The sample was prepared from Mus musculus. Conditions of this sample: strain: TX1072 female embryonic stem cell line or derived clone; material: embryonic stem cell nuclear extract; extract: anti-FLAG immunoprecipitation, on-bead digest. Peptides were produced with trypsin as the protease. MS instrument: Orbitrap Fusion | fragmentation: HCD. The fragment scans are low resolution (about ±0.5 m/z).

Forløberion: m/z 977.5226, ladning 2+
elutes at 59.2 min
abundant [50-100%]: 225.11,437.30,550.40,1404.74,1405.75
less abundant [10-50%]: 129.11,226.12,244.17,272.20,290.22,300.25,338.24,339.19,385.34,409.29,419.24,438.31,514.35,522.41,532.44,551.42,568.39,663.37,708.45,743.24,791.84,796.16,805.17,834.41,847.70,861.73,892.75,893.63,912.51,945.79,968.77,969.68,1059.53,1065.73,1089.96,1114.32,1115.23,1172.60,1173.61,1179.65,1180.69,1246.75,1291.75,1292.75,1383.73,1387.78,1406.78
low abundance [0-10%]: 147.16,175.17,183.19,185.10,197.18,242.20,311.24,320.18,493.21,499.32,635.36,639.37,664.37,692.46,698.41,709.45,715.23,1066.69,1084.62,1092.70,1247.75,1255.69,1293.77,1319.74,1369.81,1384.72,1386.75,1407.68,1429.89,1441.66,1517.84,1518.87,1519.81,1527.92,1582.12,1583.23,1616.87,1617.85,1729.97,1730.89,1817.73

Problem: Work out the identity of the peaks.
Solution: 550.40 b5, 437.30 b4, 1404.74 y14, 1405.75 y14 13C, 225.11 b2, 968.77 parent-H2O²⁺, 338.24 b3, 861.73 b17²⁺, 551.42 b5 13C, 522.41 a5, 805.17 b16²⁺, 438.31 b4 13C, 532.44 b5-H2O, 409.29 a4, 708.45 y7, 1179.65 y12, 419.24 b4-H2O, 1246.75 b12, 1180.69 y12 13C, 1065.73 y10, 1387.78 y14-NH3, 1383.73 b13, 514.35 y5, 1384.72 b13 13C, 692.46 b13²⁺, 1247.75 b12 13C, 320.18 b3-H2O, 709.45 y7 13C, 1386.75 y14-H2O, 1517.84 y15, 197.18 a2, 1518.87 y15 13C, 1730.89 y17 13C, 1616.87 y16, 1729.97 y17

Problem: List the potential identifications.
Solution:
1. HSLVLPQGGVEEHGPAITL, probability 99%

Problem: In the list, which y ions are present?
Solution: y5, y7, y10, y12, y14, y15, y16 and y17.

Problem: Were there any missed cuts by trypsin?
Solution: No missed sites.

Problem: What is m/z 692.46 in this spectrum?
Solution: m/z 692.46 is due to b13²⁺, that is, the first 13 residues (HSLVLPQGGVEEH), charge 2+.